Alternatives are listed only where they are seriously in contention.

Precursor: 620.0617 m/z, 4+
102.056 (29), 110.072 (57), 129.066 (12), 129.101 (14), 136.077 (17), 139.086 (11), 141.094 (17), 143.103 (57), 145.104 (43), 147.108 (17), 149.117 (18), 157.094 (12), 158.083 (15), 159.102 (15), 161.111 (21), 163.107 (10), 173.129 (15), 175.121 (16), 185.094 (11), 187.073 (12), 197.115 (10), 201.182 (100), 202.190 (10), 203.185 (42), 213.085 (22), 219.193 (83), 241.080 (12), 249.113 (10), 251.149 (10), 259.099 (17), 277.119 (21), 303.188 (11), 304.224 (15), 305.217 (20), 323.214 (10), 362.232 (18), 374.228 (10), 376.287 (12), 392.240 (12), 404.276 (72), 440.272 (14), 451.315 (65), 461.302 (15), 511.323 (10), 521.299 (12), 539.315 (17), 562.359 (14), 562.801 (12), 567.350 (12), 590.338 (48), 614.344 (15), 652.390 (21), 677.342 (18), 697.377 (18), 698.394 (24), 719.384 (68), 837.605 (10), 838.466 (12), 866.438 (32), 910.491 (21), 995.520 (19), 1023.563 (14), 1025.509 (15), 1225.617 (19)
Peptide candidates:
#1 (+304.21)-VGEEFEEQTVDGRPC(+45.99)K(+304.21) (confident)
Precursor error: -0.4 ppm
Bonds covered: 12 of 15
Source protein: Cellular retinoic acid-binding protein 2 (CRABP2, P29373)
Organism: Homo sapiens
Ions assigned: 451.315 = y1, 697.377 = y3, 910.491 = y5, 1025.509 = y6, 562.801 = y7++, 1225.617 = y8, 677.342 = y9++, 404.276 = b1, 461.302 = b2, 590.338 = b3, 719.384 = b4, 866.438 = b5, 376.287 = a1, 562.359 = a3

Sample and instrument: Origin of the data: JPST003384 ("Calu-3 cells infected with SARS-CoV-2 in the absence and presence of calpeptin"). Species of origin: Homo sapiens. Conditions of this sample: strain: Calu-3; material: cells. The digest was prepared with trypsin. The experiment used TripleTOF 5600 as its mass spectrometer.